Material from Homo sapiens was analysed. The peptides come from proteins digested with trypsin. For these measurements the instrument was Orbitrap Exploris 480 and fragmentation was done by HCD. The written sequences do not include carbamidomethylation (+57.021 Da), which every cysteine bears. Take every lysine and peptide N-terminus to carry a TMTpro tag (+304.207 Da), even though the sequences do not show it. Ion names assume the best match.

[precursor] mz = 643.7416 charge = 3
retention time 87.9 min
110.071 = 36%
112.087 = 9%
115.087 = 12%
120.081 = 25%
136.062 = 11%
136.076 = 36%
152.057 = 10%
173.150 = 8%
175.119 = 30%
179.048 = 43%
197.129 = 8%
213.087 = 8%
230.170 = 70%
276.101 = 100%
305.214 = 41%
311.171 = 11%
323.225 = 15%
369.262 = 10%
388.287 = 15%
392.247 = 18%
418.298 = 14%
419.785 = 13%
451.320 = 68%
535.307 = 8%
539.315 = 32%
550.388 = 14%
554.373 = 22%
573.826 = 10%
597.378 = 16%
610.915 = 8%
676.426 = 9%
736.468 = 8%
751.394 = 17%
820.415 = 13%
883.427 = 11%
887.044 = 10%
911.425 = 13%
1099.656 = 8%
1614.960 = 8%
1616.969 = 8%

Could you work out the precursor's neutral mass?
By the relation M = (m/z − 1.00728) × 3, M is 1928.203 Da.

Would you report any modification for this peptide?
No modifications to list.

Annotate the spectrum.
451.320: y1, 550.388: y2, 736.468: y3, 369.262: b1^2, 419.785: b2^2, 597.378: b5^2, 305.214: intact tag

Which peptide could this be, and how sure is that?
KTINQWVK
Match confidence: 0.99